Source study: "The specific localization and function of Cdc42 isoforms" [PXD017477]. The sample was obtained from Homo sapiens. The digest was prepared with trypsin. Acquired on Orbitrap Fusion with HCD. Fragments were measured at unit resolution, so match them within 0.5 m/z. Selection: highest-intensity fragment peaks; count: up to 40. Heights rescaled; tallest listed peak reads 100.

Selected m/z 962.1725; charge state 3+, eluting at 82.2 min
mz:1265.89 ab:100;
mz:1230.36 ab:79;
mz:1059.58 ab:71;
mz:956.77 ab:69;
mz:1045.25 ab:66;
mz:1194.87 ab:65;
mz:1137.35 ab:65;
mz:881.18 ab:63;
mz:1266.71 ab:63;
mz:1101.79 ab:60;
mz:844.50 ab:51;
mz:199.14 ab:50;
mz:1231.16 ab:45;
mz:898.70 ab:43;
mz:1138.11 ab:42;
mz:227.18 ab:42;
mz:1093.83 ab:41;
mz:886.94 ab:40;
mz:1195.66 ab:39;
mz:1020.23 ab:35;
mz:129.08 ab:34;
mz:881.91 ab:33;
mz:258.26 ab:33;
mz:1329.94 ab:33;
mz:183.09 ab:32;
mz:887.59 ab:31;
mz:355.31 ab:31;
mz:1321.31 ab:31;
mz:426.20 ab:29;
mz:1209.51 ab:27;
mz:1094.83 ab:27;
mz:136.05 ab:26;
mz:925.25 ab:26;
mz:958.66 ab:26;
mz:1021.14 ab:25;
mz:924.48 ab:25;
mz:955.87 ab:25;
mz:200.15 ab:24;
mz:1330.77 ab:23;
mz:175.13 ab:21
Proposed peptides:
1. LLQAADSFKDQTFFLSQVSQDALRR (very likely)
Molecular formula: C128H202N36O40 | Calculated mass: 2883.4879 Da | Error: +2.7 ppm | Intensity explained: 48% | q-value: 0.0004 | From protein: Mitochondrial tRNA-specific 2-thiouridylase 1 (TRMU, O75648) | Protein positions: 163-187 | Precursor neutral mass: 2883.496 Da | Order not fixed by the main ion series: Q11-D21, A22-R24
Identified fragments:
mz:1265.89 ab:100 y22^2+;
mz:1230.36 ab:79 y21^2+;
mz:1059.58 ab:71 none;
mz:956.77 ab:69 none;
mz:1045.25 ab:66 none;
mz:1194.87 ab:65 y20^2+;
mz:1137.35 ab:65 y19^2+;
mz:881.18 ab:63 none;
mz:1266.71 ab:63 none;
mz:1101.79 ab:60 none;
mz:844.50 ab:51 y22^3+;
mz:199.14 ab:50 a2;
mz:1231.16 ab:45 none;
mz:898.70 ab:43 y15^2+;
mz:1138.11 ab:42 none;
mz:227.18 ab:42 b2;
mz:1093.83 ab:41 y18^2+;
mz:886.94 ab:40 y23^3+;
mz:1195.66 ab:39 none;
mz:1020.23 ab:35 y17^2+;
mz:129.08 ab:34 none;
mz:881.91 ab:33 none;
mz:258.26 ab:33 y4^2+;
mz:1329.94 ab:33 y23^2+;
mz:183.09 ab:32 none;
mz:887.59 ab:31 none;
mz:355.31 ab:31 b3;
mz:1321.31 ab:31 none;
mz:426.20 ab:29 b4;
mz:1209.51 ab:27 none;
mz:1094.83 ab:27 none;
mz:136.05 ab:26 none;
mz:925.25 ab:26 none;
mz:958.66 ab:26 none;
mz:1021.14 ab:25 none;
mz:924.48 ab:25 y24^3+;
mz:955.87 ab:25 y16^2+;
mz:200.15 ab:24 none;
mz:1330.77 ab:23 none;
mz:175.13 ab:21 y1